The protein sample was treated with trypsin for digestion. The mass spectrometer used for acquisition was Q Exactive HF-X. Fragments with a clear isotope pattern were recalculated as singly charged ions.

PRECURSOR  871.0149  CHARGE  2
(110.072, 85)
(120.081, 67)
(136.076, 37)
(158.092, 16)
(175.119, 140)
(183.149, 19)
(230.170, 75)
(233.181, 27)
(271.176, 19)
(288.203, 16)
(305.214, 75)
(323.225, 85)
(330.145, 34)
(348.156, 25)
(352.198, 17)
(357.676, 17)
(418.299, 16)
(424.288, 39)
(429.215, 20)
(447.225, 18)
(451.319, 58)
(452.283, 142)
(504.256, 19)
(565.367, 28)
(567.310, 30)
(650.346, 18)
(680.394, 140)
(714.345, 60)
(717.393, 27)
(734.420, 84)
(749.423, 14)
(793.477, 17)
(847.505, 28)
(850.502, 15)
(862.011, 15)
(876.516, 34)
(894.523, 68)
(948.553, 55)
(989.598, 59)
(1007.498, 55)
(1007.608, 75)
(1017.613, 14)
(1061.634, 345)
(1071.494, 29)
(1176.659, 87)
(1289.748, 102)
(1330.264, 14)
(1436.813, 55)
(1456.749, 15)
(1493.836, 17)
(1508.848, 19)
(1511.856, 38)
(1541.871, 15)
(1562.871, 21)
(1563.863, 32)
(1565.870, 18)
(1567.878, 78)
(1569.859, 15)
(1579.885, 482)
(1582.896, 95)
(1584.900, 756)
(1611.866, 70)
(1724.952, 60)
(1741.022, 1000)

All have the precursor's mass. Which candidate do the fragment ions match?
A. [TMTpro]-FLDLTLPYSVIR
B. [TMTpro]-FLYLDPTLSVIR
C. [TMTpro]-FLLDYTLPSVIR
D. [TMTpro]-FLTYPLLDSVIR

Answer: A, [TMTpro]-FLDLTLPYSVIR. Looking at matched b and y ions, we get 14 for A, 6 for B, 8 for C and 6 for D.

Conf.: 0.99
Peak annotations: y1+ (175.119), y2+ (288.203), y6+ (734.420), y7+ (847.505), y8+ (948.553), y9+ (1061.634), y10+ (1176.659), y11+ (1289.748), b1+ (452.283), b2+ (565.367), b3+ (680.394), b4+ (793.477), b5+ (894.523), b6+ (1007.608), y1-NH3+ (158.092), y2-NH3+ (271.176), y6-NH3+ (717.393), b5-H2O+ (876.516), b6-H2O+ (989.598), a1+ (424.288), precursor-H2O++ (862.011), precursor+ (1741.022), int. PYS-H2O (330.145), int. PYS (348.156), int. PYSV (447.225), F immonium (120.081), Y immonium (136.076), intact tag (305.214)